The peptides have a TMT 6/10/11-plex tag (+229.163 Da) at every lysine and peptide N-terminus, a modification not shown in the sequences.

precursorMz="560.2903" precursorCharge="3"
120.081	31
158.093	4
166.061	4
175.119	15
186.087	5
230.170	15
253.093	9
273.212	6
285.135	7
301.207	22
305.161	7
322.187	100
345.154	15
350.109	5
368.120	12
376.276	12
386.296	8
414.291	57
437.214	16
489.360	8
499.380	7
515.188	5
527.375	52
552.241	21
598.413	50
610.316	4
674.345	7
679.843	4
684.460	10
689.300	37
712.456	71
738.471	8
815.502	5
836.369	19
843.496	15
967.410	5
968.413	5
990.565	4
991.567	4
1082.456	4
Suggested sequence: ALIANMFHDDFR - 99%
Formula: C73[13C]4H116N19[15N]O20S | Mass error: -0.6 ppm | Backbone bonds with an ion: 11 of 11 | Measured neutral mass: 1677.849 Da
Identified fragments:
120.081	31 <imm F>
158.093	4 <y1-NH3>
166.061	4 <?>
175.119	15 <y1>
186.087	5 <internal AN>
230.170	15 <tag ion>
253.093	9 <internal HD>
273.212	6 <a1>
285.135	7 <internal FH>
301.207	22 <b1>
305.161	7 <y2-NH3>
322.187	100 <y2>
345.154	15 <y5++>
350.109	5 <?>
368.120	12 <internal HDD>
376.276	12 <?>
386.296	8 <a2>
414.291	57 <b2>
437.214	16 <y3>
489.360	8 <?>
499.380	7 <a3>
515.188	5 <internal FHDD>
527.375	52 <b3>
552.241	21 <y4>
598.413	50 <b4>
610.316	4 <?>
674.345	7 <?>
679.843	4 <?>
684.460	10 <a5>
689.300	37 <y5>
712.456	71 <b5>
738.471	8 <?>
815.502	5 <a6>
836.369	19 <y6>
843.496	15 <b6>
967.410	5 <y7>
968.413	5 <y7 13C>
990.565	4 <b7>
991.567	4 <b7 13C>
1082.456	4 <?>

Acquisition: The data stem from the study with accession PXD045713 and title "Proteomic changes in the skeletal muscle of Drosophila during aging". The sample derives from Drosophila melanogaster. The sample: run type: fraction series; strain: w1118; material: thorax (skeletal muscle), male; mixed conditions: age 1 week and 8 weeks; fraction: 15. The digest was prepared with trypsin. Instrument: Orbitrap Fusion; fragmentation: HCD.